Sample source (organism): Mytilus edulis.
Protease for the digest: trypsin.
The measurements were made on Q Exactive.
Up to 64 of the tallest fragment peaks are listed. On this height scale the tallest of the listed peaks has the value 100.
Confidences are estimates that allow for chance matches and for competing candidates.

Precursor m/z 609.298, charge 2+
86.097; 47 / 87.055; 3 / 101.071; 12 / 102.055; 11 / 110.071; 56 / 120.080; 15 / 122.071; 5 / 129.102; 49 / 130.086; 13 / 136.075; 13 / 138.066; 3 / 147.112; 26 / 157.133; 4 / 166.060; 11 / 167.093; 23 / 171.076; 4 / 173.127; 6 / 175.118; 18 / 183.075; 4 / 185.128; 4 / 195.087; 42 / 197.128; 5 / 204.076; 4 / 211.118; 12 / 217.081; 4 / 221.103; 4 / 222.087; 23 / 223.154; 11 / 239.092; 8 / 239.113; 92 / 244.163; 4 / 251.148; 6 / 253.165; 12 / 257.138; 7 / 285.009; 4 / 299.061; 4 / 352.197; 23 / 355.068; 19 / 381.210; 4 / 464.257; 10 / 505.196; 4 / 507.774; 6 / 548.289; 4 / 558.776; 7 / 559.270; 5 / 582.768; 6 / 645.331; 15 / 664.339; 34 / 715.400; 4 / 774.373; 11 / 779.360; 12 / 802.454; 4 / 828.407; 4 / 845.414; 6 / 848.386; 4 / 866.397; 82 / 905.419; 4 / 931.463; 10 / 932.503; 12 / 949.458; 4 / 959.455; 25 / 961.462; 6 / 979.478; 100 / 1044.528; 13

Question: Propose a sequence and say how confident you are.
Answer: THLSDAEFAAR (0.99)

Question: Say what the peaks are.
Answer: 86.097 -> L/I immonium | 102.055 -> E immonium | 110.071 -> H immonium | 120.080 -> F immonium | 175.118 -> y1 | 211.118 -> a2 | 221.103 -> b2-H2O | 223.154 -> internal HL-CO | 239.113 -> b2 | 251.148 -> internal HL | 352.197 -> b3 | 464.257 -> y4 | 558.776 -> y10^2+ | 664.339 -> y6 | 779.360 -> y7 | 848.386 -> y8-H2O | 866.397 -> y8 | 961.462 -> y9-H2O | 979.478 -> y9

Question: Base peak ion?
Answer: The signal at m/z 979.478 is annotated y9: the last 9 residues (LSDAEFAAR), charge 1+.

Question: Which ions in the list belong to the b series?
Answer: b2 and b3.

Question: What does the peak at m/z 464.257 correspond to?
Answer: The peak at m/z 464.257 belongs to y4, i.e. the last 4 residues (FAAR), charge 1+.

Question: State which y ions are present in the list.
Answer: y1, y4, y6, y7, y8, y9 and y10.